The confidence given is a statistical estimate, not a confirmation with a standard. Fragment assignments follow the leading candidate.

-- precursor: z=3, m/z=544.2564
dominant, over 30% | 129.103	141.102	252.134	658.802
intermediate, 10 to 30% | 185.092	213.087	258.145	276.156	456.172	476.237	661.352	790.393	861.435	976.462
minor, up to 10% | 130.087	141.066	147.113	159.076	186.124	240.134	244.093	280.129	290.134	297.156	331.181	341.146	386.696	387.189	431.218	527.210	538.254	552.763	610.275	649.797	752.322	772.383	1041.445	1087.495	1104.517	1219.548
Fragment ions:
  147.113 y1
  276.156 y2
  476.237 y4
  661.352 y6
  331.181 y6^2
  790.393 y7
  861.435 y8
  431.218 y8^2
  976.462 y9
  1104.517 y10
  552.763 y10^2
  1219.548 y11
  610.275 y11^2
  658.802 y12^2
  129.103 y1-18
  130.087 y1-17
  258.145 y2-18
  387.189 y3-18
  772.383 y7-18
  386.696 y7-18^2
  1087.495 y10-17
  649.797 y12-18^2
  297.156 b2-18
  752.322 b6-18
  159.076 a1
  538.254 parent-18^3
  185.092 int. PD-28
  186.124 int. GK
  213.087 int. PD
  244.093 int. DQ
  341.146 int. PDQ
  456.172 int. PDQD
  527.210 int. PDQDA
Candidate: [+57.0215]-EKPDQDAEGKAEEK [0.65]

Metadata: Taxon: Homo sapiens. Sample details: material: lens fiber cells; extract: urea-insoluble fraction. The digest was prepared with trypsin. Peptides were fragmented with HCD and the spectra were recorded on Q Exactive.